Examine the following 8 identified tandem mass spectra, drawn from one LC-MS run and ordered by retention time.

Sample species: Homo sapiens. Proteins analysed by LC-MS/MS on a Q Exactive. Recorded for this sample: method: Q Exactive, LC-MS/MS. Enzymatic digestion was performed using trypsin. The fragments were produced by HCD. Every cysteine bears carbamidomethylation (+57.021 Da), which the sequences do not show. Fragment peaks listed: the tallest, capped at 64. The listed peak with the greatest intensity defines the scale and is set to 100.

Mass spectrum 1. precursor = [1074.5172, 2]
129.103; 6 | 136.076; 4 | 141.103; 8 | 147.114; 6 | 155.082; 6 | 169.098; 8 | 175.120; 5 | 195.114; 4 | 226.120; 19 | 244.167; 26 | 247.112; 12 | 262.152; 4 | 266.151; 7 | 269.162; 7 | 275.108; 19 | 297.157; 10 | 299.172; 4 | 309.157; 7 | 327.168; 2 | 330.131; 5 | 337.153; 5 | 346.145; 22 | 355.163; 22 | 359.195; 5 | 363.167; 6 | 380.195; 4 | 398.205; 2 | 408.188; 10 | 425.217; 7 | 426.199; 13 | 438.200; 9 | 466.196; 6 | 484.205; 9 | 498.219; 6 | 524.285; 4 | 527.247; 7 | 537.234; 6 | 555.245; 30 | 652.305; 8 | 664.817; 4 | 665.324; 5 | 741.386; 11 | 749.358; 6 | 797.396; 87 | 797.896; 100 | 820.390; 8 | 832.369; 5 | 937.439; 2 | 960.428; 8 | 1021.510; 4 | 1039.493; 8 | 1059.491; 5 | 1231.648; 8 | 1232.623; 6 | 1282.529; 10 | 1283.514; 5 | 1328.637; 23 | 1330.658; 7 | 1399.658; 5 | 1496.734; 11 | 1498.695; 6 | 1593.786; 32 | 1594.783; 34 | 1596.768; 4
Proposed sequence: APGAEEPPAPTAVQ(deam)CFVYSR
Confidence: secure
Calculated mass: 2146.9994 Da | Precursor mass error: +9.5 ppm | Species: Homo sapiens | Observed mass: 2147.020 Da
Matched peaks: 136.076 is imm Y, 141.103 is a2, 155.082 is int. PG, 169.098 is b2, 175.120 is y1, 195.114 is int. PP, 226.120 is b3, 262.152 is y2, 266.151 is int. PPA, 269.162 is a4, 297.157 is b4, 330.131 is int. AEE, 355.163 is int. PGAE, 398.205 is a5, 408.188 is b5-H2O, 425.217 is y3, 426.199 is b5, 484.205 is int. PGAEE, 524.285 is y4, 527.247 is a6, 537.234 is b6-H2O, 555.245 is b6, 652.305 is b7, 664.817 is y11++, 665.324 is y11++ M+1, 749.358 is b8, 797.396 is y14++, 797.896 is y14++ M+1, 820.390 is b9, 960.428 is y7, 1059.491 is y8, 1328.637 is y11, 1399.658 is y12, 1496.734 is y13, 1593.786 is y14, 1594.783 is y14 M+1

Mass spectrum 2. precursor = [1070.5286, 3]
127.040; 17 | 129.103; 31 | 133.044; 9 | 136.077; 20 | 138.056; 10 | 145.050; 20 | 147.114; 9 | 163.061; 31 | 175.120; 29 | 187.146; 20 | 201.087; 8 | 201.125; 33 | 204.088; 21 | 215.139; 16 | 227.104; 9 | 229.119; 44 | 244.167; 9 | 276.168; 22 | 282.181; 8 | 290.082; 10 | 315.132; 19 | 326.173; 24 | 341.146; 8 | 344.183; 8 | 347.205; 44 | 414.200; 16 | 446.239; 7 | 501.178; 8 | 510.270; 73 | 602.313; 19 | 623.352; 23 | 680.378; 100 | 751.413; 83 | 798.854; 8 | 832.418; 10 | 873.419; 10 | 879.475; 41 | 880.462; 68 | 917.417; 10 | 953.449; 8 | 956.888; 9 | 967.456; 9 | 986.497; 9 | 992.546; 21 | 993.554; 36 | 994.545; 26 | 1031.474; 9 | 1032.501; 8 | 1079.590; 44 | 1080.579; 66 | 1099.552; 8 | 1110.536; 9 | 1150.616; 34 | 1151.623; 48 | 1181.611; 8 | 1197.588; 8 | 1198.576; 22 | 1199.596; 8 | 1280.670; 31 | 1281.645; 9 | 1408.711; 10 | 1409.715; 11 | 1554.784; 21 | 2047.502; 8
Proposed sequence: VEGQLGCKPEVTIECTGAEASIQ(deam)AGIYATR
Confidence: secure
Calculated mass: 3208.5380 Da | Precursor mass error: +8.1 ppm | Species: Homo sapiens | Observed mass: 3208.564 Da
Matched peaks: 133.044 is imm C(cam), 136.077 is imm Y, 175.120 is y1, 187.146 is int. TI-CO, 201.087 is int. AE, 201.125 is a2, 215.139 is int. TI, 227.104 is int. PE, 229.119 is b2, 276.168 is y2, 290.082 is int. EC, 315.132 is int. EGQ, 326.173 is int. PEV, 344.183 is int. TIE, 347.205 is y3, 414.200 is b4, 510.270 is y4, 623.352 is y5, 680.378 is y6, 751.413 is y7, 880.462 is y8, 993.554 is y9, 1080.579 is y10, 1151.623 is y11, 1197.588 is b11, 1280.670 is y12, 1408.711 is y14, 1409.715 is y14 M+1

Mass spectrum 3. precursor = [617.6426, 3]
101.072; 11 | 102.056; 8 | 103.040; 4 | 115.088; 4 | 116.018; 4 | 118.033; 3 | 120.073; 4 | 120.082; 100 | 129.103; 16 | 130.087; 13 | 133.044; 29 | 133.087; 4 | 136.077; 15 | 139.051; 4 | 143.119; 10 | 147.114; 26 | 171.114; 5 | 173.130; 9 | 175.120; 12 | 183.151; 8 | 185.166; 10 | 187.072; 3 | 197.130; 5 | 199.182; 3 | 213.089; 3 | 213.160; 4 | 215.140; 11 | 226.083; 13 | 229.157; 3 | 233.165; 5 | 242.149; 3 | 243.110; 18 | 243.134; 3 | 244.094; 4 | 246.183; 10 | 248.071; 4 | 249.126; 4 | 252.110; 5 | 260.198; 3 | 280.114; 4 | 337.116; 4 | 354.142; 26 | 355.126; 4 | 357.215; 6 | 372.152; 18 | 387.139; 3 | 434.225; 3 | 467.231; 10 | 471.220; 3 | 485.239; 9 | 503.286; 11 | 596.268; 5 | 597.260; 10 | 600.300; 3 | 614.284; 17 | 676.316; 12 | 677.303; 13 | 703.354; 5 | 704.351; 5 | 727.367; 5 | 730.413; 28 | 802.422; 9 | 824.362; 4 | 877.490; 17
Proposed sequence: ENQLQ(deam)LSCFINQEVK
Confidence: secure
Calculated mass: 1849.8880 Da | Precursor mass error: +9.7 ppm | Species: Homo sapiens | Observed mass: 1849.906 Da
Matched peaks: 101.072 is imm Q, 102.056 is a1, 120.082 is imm F, 129.103 is y1-H2O, 130.087 is y1-NH3, 133.044 is imm C(cam), 147.114 is y1, 215.140 is int. LQ(deam)-CO, 226.083 is b2-H2O, 229.157 is y2-NH3, 243.110 is int. NQ, 243.134 is int. LQ(deam), 244.094 is b2, 246.183 is y2, 248.071 is int. SC, 354.142 is b3-H2O, 355.126 is b3-NH3, 357.215 is y3-H2O, 372.152 is b3, 467.231 is b4-H2O, 471.220 is int. NQEV, 485.239 is b4, 503.286 is y4, 596.268 is b5-H2O, 597.260 is b5-NH3, 600.300 is y5-NH3, 614.284 is b5, 727.367 is b6, 730.413 is y6, 877.490 is y7

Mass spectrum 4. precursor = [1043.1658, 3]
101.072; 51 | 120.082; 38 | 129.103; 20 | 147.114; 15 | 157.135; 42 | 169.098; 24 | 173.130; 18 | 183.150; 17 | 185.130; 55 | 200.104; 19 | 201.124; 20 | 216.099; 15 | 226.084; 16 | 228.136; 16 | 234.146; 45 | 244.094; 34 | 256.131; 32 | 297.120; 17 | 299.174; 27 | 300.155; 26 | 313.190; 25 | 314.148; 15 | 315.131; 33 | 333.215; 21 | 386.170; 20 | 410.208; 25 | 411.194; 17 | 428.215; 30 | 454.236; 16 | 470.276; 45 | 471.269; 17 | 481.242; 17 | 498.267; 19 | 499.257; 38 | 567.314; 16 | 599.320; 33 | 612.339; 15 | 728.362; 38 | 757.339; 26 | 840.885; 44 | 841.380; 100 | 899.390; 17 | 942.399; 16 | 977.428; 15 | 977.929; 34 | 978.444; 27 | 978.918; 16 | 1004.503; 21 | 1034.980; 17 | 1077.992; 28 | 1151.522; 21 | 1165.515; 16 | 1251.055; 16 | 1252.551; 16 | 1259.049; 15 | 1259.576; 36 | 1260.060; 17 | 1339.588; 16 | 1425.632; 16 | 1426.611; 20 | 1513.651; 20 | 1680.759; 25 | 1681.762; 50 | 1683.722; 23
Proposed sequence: LAQN(deam)ALNTFSIASDPASSSSCYLEEHVSK
Confidence: probable
Calculated mass: 3126.4452 Da | Precursor mass error: +9.7 ppm | Species: Homo sapiens | Observed mass: 3126.476 Da
Matched peaks: 101.072 is imm Q, 120.082 is imm F, 129.103 is y1-H2O, 147.114 is y1, 157.135 is a2, 185.130 is b2, 234.146 is y2, 256.131 is int. PAS, 299.174 is int. ALN, 300.155 is int. N(deam)AL, 313.190 is b3, 315.131 is int. AQN(deam), 333.215 is y3, 386.170 is int. AQN(deam)A, 410.208 is b4-H2O, 411.194 is b4-NH3, 428.215 is b4, 470.276 is y4, 481.242 is b5-H2O, 499.257 is b5, 599.320 is y5, 612.339 is b6, 728.362 is y6, 840.885 is y15++, 977.428 is y18++, 977.929 is y18++ M+1, 1004.503 is y8, 1425.632 is y12, 1680.759 is y15, 1681.762 is y15 M+1

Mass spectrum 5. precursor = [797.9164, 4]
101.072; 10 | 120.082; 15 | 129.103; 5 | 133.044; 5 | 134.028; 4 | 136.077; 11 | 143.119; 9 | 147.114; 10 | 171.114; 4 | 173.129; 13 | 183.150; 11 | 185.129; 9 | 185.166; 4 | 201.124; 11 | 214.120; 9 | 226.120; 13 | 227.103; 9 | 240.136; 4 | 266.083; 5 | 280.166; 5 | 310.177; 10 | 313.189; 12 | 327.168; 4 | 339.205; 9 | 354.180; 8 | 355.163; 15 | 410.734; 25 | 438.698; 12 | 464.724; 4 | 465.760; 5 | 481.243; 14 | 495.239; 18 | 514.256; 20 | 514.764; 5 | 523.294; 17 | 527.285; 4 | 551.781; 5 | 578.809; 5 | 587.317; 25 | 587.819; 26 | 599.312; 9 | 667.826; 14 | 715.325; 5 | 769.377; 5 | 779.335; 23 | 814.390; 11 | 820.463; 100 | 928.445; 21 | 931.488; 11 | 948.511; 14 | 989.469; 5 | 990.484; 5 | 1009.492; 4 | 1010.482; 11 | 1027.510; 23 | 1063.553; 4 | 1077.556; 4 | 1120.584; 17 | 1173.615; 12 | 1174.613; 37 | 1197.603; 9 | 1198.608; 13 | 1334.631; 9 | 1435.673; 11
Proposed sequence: LAQEGSEVNVIGIGTSVVTCPQ(deam)QPSLGGVYK
Confidence: probable
Runners-up: LAQEGSEVNVIGIGTSVVTCPQQ(deam)PSLGGVYK (outside chance)
Calculated mass: 3187.6071 Da | Precursor mass error: +9.2 ppm | Species: Homo sapiens | Observed mass: 3187.636 Da
Matched peaks under the best match: 101.072 is imm Q, 129.103 is y1-H2O, 133.044 is imm C(cam), 136.077 is imm Y, 143.119 is int. IG-CO, 147.114 is y1, 171.114 is int. IG, 173.129 is int. VT-CO, 185.129 is b2, 201.124 is int. VT, 214.120 is int. VN, 226.120 is int. QP, 227.103 is int. PQ(deam), 310.177 is y2, 313.189 is b3, 355.163 is int. PQ(deam)Q, 410.734 is y8++, 465.760 is y9-H2O++, 481.243 is b5-H2O, 523.294 is y5, 578.809 is y11-H2O++, 587.819 is y11++, 667.826 is y12++, 715.325 is b7, 814.390 is b8, 820.463 is y8, 928.445 is b9, 931.488 is y9-NH3, 948.511 is y9, 1009.492 is b10-H2O, 1010.482 is b10-NH3, 1027.510 is b10, 1063.553 is prec+++, 1077.556 is y10, 1174.613 is y11, 1197.603 is b12, 1198.608 is b12 M+1, 1334.631 is y12, 1435.673 is y13

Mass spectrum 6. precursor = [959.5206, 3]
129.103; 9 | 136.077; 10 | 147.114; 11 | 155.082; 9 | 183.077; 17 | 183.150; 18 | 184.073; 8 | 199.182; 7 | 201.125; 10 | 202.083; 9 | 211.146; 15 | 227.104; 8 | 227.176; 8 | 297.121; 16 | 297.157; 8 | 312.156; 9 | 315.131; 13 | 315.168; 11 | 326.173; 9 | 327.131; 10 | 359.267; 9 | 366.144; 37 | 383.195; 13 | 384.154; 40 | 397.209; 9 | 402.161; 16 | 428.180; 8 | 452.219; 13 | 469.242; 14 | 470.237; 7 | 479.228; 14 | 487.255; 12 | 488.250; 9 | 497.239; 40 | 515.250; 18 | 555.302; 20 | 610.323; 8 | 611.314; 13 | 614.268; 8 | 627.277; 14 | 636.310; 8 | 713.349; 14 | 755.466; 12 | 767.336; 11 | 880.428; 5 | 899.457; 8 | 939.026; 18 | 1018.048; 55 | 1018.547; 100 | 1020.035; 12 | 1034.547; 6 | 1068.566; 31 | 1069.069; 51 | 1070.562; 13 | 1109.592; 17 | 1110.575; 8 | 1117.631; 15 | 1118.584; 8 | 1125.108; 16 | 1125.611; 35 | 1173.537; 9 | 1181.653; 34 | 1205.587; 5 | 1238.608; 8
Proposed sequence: EANSIIITPGYGLCAAKAQYPIADLVK
Confidence: probable
Calculated mass: 2875.5154 Da | Precursor mass error: +8.5 ppm | Species: Homo sapiens | Observed mass: 2875.540 Da
Matched peaks: 129.103 is y1-H2O, 136.077 is imm Y, 147.114 is y1, 183.077 is b2-H2O, 297.121 is b3-H2O, 297.157 is int. NSI-H2O, 315.131 is b3, 315.168 is int. NSI, 359.267 is y3, 384.154 is b4-H2O, 397.209 is int. PIAD, 402.161 is b4, 487.255 is a5, 488.250 is int. PGYGL, 497.239 is b5-H2O, 515.250 is b5, 610.323 is b6-H2O, 755.466 is y7, 1018.048 is y19++, 1018.547 is y19++ M+1, 1068.566 is y20++, 1069.069 is y20++ M+1, 1117.631 is y10, 1125.108 is y21++, 1125.611 is y21++ M+1, 1181.653 is y22++

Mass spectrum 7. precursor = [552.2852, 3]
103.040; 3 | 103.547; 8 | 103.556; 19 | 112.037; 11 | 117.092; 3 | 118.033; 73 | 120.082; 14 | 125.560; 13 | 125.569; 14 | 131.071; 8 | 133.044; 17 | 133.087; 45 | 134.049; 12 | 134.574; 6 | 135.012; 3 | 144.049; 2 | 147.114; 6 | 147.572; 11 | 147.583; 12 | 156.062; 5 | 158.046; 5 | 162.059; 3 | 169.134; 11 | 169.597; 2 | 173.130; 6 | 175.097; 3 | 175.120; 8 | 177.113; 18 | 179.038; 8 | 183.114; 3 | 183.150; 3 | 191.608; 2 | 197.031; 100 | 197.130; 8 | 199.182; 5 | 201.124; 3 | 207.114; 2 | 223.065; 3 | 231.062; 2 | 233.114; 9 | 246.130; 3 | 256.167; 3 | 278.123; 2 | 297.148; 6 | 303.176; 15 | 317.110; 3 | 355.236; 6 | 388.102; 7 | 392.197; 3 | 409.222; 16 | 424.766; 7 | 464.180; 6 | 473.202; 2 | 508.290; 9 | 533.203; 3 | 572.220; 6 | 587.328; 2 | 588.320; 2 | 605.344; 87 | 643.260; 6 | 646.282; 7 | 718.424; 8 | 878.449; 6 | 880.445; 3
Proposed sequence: FSNDLSLCLPVFSR
Confidence: secure
Calculated mass: 1653.8185 Da | Precursor mass error: +9.2 ppm | Species: Homo sapiens | Observed mass: 1653.834 Da
Matched peaks: 120.082 is imm F, 133.044 is imm C(cam), 175.120 is y1, 207.114 is a2, 303.176 is y5++, 317.110 is int. SND, 392.197 is y3-NH3, 409.222 is y3, 464.180 is b4, 508.290 is y4, 587.328 is y5-H2O, 588.320 is y5-NH3, 605.344 is y5, 646.282 is b6-H2O, 718.424 is y6

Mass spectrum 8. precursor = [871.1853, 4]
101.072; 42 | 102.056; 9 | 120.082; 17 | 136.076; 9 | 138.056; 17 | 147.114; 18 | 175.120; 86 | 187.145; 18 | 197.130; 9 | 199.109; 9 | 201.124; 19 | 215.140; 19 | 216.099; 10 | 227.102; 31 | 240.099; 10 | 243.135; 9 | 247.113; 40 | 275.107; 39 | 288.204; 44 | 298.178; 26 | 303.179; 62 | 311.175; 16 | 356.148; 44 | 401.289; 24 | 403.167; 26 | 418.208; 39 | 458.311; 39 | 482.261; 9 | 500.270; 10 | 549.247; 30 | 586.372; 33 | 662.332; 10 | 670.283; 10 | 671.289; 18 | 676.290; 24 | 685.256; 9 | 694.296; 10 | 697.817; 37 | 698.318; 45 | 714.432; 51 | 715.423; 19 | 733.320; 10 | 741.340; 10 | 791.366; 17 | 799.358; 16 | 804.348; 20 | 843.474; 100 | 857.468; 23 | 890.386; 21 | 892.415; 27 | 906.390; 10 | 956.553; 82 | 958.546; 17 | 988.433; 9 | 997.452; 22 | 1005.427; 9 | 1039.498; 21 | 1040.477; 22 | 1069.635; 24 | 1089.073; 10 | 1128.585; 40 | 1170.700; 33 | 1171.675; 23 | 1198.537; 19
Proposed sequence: LCQ(deam)PEGIHICDGTEAENTATLTLLEQQGLIR
Confidence: probable
Calculated mass: 3480.6865 Da | Precursor mass error: +7.3 ppm | Species: Homo sapiens | Observed mass: 3480.712 Da
Matched peaks: 101.072 is imm Q, 102.056 is imm E, 175.120 is y1, 288.204 is y2, 356.148 is int. Q(deam)PE, 401.289 is y3, 403.167 is b3, 458.311 is y4, 586.372 is y5, 714.432 is y6, 733.320 is b13-NH3++, 843.474 is y7, 906.390 is b16++, 956.553 is y8, 1005.427 is b18-NH3++, 1069.635 is y9, 1128.585 is y21-NH3++, 1170.700 is y10, 1198.537 is b22-NH3++